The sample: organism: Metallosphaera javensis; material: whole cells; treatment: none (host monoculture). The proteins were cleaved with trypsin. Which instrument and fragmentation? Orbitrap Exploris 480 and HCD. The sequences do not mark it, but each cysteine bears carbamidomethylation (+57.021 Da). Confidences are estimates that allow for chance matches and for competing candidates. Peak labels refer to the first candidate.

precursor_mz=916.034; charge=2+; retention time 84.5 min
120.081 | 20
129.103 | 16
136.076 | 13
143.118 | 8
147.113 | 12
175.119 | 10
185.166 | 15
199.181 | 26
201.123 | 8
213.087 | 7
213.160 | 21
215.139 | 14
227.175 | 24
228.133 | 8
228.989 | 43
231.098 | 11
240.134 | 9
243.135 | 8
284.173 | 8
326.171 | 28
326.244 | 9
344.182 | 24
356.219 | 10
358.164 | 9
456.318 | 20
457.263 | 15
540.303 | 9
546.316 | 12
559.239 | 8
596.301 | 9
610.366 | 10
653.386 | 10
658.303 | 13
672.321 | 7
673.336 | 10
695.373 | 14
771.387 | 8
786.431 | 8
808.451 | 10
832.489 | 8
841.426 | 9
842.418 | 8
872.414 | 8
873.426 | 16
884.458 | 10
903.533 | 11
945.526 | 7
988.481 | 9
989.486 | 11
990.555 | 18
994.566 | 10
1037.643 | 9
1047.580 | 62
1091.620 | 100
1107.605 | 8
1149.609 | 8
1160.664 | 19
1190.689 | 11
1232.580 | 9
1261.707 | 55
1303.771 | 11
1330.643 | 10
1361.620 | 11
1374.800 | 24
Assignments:
175.119 → y1 +R
832.489 → y8
903.533 → y9 +A
990.555 → y10 +S
1047.580 → y11 +G
1160.664 → y12 +L
1261.707 → y13 +T
1374.800 → y14 +I
231.098 → b2 +ET
344.182 → b3 +L
457.263 → b4 +L
213.087 → b2-H2O
326.171 → b3-H2O
653.386 → b6-H2O
Shortlist:
1) ETLLITLGSATSLGVVTR: very strong, 99%
Modified residues: none
Molecular formula: C80H143N21O27
Theoretical neutral mass: 1830.0462 Da
Explained intensity: 31%
Backbone bonds with an ion: 10 of 17
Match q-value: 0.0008
Residues whose order the peaks leave open: E1-T2, T11-T17